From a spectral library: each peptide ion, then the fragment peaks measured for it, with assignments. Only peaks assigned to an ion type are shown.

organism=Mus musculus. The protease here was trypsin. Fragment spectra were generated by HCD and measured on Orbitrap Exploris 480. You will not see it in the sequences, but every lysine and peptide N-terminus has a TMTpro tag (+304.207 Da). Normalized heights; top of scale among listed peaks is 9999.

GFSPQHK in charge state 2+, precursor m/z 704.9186
(305.216;3641) = tag ion;(362.238;2988) = b1
(363.180;587) = PQH internal;(451.323;7805) = y1
(481.313;1931) = a2;(509.307;4327) = b2
(568.346;1900) = a3;(578.330;695) = b3-H2O
(588.383;9612) = y2;(596.340;7498) = b3
(695.913;745) = prec-H2O++;(696.409;927) = prec-NH3++
(698.430;548) = y3-H2O;(699.416;701) = y3-NH3
(716.442;662) = y3;(793.458;1893) = a5
(813.496;9999) = y4;(821.452;5749) = b5
(900.529;2597) = y5;(930.518;2521) = a6
(958.513;2943) = b6;(1047.595;835) = y6
Reliability: 0.99

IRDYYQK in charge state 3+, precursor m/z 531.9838
(136.077;9999) = immonium Y;(305.216;2548) = tag ion
(345.219;2392) = b3++;(418.301;1867) = b1
(451.323;4106) = y1;(562.357;2075) = y2-NH3
(572.314;682) = b6++;(579.383;2201) = y2
(672.405;4757) = b3-NH3;(689.436;899) = b3
(742.452;1001) = y3;(835.469;2329) = b4-NH3
(998.537;589) = b5-NH3
Reliability: 0.95

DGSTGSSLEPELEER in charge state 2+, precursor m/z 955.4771
(175.120;6967) = y1;(227.104;1612) = EP internal
(259.095;833) = EE internal;(304.164;4234) = y2
(305.216;1940) = tag ion;(420.244;3907) = b1
(546.292;3023) = y4;(564.300;801) = b3
(704.352;3697) = b5-H2O;(755.360;981) = y6-NH3
(772.389;9999) = y6;(809.402;977) = b6
(878.425;881) = b7-H2O;(896.435;1575) = b7
(901.430;858) = y7;(946.472;2269) = prec-H2O++
(1009.519;1293) = b8;(1014.520;967) = y8
(1101.546;972) = y9;(1138.562;4164) = b9
(1245.604;2218) = y11;(1346.656;1219) = y12
(1364.659;1266) = b11;(1472.694;855) = y14-H2O
(1490.706;9816) = y14
Reliability: 0.99

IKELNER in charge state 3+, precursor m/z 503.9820
(158.094;1033) = y1-NH3;(175.120;9999) = y1
(305.215;1512) = tag ion;(401.181;1108) = y3-NH3
(418.302;1029) = b1;(425.809;921) = b2++
(490.329;2413) = b3++;(531.293;3588) = y4
(546.872;1300) = b4++;(603.893;1601) = b5++
(660.336;671) = y5
Reliability: 0.85
Also possible: LKELNER (confidence 0.05); IKEINER (confidence 0.05)